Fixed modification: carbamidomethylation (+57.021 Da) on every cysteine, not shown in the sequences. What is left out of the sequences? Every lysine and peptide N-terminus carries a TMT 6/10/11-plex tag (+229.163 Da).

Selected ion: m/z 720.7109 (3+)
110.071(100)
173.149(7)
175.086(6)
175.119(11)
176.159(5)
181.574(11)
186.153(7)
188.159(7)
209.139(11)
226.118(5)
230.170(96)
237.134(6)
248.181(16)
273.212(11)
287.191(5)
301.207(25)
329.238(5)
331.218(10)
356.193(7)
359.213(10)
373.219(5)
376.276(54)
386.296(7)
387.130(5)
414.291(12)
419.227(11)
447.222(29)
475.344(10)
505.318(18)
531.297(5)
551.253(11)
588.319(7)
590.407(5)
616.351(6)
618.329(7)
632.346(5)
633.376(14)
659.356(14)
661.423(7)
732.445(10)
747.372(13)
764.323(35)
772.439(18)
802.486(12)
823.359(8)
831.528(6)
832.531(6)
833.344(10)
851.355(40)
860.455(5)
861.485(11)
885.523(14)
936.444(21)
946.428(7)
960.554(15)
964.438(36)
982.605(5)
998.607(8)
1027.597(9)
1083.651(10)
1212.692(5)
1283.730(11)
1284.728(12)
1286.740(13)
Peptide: GCW(+15.99)DSIHVVEVQEK 75%
Precursor neutral mass: 2159.111 Da
Assignments: imm(H) at 110.07 | int HV-CO at 209.14 | cleaved tag at 230.17 | int HV at 237.13 | b1+ at 287.19 | y1+ at 376.28 | a2+ at 419.23 | b2+ at 447.22 | y2+ at 505.32 | b7++ at 551.25 | y3-NH3+ at 616.35 | y3+ at 633.38 | y4+ at 732.45 | b4+ at 764.32 | a5+ at 823.36 | b5-H2O+ at 833.34 | b5+ at 851.36 | y5+ at 861.49 | a6+ at 936.44 | b6-H2O+ at 946.43 | y6+ at 960.55 | b6+ at 964.44

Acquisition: The sample was prepared from Mus musculus. Recorded for this sample: strain: C57BL/6J background; material: hippocampus; time: postnatal day 20; extract: total proteome (phospho-enrichment flow-through), high-pH reversed-phase fraction; tmt mix: 5 control and 5 Ndr1/2 double knockout hippocampi; fraction: high-pH fraction 4. The proteins were cleaved with trypsin. Which instrument and fragmentation? Orbitrap Eclipse and HCD.